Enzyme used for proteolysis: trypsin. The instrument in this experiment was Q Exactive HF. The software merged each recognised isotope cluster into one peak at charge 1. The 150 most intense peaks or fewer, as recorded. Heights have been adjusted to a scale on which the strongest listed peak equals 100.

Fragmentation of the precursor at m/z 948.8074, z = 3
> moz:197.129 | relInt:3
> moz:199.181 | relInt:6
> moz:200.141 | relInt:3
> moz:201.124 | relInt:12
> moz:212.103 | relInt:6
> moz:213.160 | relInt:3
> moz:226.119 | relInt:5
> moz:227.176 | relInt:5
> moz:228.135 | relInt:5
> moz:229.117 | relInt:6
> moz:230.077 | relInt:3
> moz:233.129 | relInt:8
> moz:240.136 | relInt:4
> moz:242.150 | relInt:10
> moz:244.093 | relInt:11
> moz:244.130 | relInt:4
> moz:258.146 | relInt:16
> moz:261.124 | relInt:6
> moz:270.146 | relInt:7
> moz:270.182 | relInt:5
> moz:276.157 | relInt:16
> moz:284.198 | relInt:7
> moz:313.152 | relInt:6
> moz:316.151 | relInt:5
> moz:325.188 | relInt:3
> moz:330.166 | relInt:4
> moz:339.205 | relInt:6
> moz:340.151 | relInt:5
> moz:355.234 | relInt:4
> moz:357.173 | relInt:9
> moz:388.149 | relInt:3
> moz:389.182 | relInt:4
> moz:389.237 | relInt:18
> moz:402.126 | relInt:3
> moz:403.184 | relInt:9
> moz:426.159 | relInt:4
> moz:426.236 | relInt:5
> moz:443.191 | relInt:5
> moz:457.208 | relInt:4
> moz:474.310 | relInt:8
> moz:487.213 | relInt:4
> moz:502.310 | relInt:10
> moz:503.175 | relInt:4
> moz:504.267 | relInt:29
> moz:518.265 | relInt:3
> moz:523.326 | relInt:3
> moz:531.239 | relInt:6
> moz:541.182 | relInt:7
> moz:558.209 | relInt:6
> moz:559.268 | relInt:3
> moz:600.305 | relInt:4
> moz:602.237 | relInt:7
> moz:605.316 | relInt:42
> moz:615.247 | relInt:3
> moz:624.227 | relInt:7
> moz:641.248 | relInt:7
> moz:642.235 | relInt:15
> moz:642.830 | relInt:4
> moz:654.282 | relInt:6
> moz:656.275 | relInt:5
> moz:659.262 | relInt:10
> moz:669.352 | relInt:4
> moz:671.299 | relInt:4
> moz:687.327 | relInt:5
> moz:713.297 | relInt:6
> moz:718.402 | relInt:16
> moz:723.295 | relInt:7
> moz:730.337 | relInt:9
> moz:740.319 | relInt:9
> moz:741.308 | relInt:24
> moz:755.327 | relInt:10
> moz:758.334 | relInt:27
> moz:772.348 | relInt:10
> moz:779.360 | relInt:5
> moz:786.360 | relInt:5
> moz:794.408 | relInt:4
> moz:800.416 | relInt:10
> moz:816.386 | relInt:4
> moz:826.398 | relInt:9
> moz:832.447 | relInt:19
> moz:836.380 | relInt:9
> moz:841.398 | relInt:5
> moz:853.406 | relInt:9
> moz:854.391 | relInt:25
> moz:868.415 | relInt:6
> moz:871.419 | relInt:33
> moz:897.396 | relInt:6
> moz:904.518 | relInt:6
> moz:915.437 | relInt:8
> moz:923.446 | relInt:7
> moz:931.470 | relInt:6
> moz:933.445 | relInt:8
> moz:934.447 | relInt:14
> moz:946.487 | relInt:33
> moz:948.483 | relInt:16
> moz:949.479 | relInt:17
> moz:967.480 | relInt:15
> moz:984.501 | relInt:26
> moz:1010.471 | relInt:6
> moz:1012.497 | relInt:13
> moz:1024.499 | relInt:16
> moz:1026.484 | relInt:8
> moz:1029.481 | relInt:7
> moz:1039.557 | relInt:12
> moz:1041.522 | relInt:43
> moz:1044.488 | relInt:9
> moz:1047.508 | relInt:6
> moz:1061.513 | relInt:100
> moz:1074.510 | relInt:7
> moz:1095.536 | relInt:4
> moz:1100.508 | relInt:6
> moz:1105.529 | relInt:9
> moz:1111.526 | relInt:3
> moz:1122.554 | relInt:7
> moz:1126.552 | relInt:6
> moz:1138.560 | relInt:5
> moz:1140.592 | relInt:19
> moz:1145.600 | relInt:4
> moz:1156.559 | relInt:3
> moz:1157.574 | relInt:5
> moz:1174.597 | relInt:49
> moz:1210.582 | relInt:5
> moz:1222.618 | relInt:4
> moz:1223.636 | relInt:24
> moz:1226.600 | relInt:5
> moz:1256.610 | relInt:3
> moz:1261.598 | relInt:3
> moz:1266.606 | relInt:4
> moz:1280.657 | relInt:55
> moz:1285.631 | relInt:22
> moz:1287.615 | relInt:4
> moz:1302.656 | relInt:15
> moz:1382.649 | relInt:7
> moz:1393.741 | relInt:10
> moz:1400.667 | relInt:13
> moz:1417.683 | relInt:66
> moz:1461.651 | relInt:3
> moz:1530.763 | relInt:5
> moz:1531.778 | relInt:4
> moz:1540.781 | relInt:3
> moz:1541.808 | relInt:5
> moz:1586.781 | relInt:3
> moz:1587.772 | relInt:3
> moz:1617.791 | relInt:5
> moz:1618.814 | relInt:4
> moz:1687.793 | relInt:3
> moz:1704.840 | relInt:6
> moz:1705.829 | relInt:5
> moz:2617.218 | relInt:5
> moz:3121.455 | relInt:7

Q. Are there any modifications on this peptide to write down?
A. Modifications to report: none.

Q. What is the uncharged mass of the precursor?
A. M = (m/z − 1.00728) × 3 = 2843.400 Da.

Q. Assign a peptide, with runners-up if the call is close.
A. VTDGNDGVIIGVSSIDQLDNNLTDLEK (99%)

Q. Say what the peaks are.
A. 276.157 y2, 389.237 y3, 504.267 y4, 605.316 y5, 718.402 y6, 832.447 y7, 946.487 y8, 1061.513 y9, 1174.597 y10, 1302.656 y11, 1417.683 y12, 1530.763 y13, 1617.791 y14, 1704.840 y15, 201.124 b2, 316.151 b3, 487.213 b5, 602.237 b6, 659.262 b7, 758.334 b8, 871.419 b9, 984.501 b10, 1041.522 b11, 1140.592 b12, 258.146 y2-H2O, 1044.488 y9-NH3, 1157.574 y10-NH3, 1285.631 y11-NH3, 642.830 y11-H2O(2+), 1400.667 y12-NH3, 1687.793 y15-NH3, 641.248 b7-H2O, 642.235 b7-NH3, 740.319 b8-H2O, 741.308 b8-NH3, 853.406 b9-H2O, 854.391 b9-NH3, 967.480 b10-NH3, 1024.499 b11-NH3, 730.337 a8, 199.181 internal-II-CO, 200.141 internal-NL-CO, 213.160 internal-VI, 226.119 internal-GVS-H2O, 227.176 internal-II, 228.135 internal-NL, 229.117 internal-ID, 230.077 internal-ND, 242.150 internal-QL, 244.093 internal-DQ, 244.130 internal-GVS, 270.182 internal-GVI, 284.198 internal-IIG, 330.166 internal-LTD, 388.149 internal-TDGN, 402.126 internal-DGND, 403.184 internal-SSID, 457.208 internal-LDNN, 1531.778 y13 M+1, 1705.829 y15 M+1

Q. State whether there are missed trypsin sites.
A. No.